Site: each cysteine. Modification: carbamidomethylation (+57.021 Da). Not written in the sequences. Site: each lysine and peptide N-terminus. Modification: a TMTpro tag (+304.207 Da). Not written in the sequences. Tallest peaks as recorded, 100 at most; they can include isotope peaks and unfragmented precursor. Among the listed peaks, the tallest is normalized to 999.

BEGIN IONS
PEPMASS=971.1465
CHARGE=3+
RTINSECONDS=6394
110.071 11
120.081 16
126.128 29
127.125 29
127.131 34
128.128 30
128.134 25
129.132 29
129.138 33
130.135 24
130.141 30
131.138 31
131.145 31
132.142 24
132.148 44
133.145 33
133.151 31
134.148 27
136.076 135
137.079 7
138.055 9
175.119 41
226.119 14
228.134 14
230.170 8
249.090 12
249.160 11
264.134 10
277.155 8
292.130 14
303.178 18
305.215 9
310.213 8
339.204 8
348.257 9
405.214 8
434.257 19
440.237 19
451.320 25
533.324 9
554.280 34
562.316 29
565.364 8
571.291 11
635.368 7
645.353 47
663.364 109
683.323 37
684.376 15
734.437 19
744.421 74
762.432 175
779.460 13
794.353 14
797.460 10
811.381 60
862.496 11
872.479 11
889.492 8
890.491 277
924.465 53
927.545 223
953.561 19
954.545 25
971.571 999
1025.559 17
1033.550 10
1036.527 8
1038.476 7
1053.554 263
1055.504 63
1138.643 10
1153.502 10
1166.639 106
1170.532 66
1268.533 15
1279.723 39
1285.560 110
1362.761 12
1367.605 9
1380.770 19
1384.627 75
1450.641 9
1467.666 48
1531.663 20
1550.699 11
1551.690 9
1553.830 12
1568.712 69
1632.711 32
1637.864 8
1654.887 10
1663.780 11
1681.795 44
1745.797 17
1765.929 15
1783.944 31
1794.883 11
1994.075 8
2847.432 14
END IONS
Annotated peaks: 175.119 y1 +R, 303.178 y2 +Q, 440.237 y3 +H, 554.280 y4 +N, 683.323 y5 +E, 811.381 y6 +Q, 924.465 y7 +L, 1055.504 y8 +M, 1170.532 y9 +D, 1285.560 y10 +D, 1384.627 y11 +V, 1531.663 y12 +M[+15.9949], 1632.711 y13 +T, 1745.797 y14 +L, 434.257 b1 +E, 562.316 b2 +Q, 663.364 b3 +T, 762.432 b4 +V, 890.491 b5 +Q, 1053.554 b6 +Y, 1166.639 b7 +I, 1279.723 b8 +L, 1380.770 b9 +T, 794.353 y6-NH3, 1038.476 y8-NH3, 1153.502 y9-NH3, 1268.533 y10-NH3, 1367.605 y11-NH3, 1467.666 y12-CH4SO, 1568.712 y13-CH4SO, 1681.795 y14-CH4SO, 1794.883 y15-CH4SO, 645.353 b3-H2O, 744.421 b4-H2O, 872.479 b5-H2O, 1036.527 b6-NH3, 1362.761 b9-H2O, 635.368 a3, 734.437 a4, 862.496 a5, 1025.559 a6, 1138.643 a7, 228.134 int VQ, 249.090 int TM[+15.9949], 249.160 int YI-CO, 264.134 int QY-CO, 277.155 int YI, 292.130 int QY, 405.214 int QYI, 110.071 imm(H), 136.076 imm(Y), 305.215 cleaved tag, 126.128 reporter, 127.125 reporter, 127.131 reporter, 128.128 reporter, 128.134 reporter, 129.132 reporter, 129.138 reporter, 130.135 reporter, 130.141 reporter, 131.138 reporter, 131.145 reporter, 132.142 reporter, 132.148 reporter, 133.145 reporter, 133.151 reporter, 134.148 reporter, 137.079 imm(Y) M+1
Assignment: EQTVQYILTM[+15.9949]VDDMLQENHQR
Reliability: confident
Modified residues: oxidation on M10
Mass error: +0.0 ppm
Bond coverage: 20 of 20
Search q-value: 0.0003
Taxon: Rattus norvegicus
Observed mass: 2910.418 Da

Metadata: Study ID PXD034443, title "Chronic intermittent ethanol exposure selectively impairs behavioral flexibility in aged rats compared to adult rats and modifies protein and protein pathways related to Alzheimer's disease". The sample was prepared from Rattus norvegicus. Sample conditions: material: hippocampus; time: young adult (8 weeks old at start); tmt mix: ethanol gavage and water gavage rats; fraction: 4. The proteins were cleaved with trypsin. Mass spectrometer used: Q Exactive HF.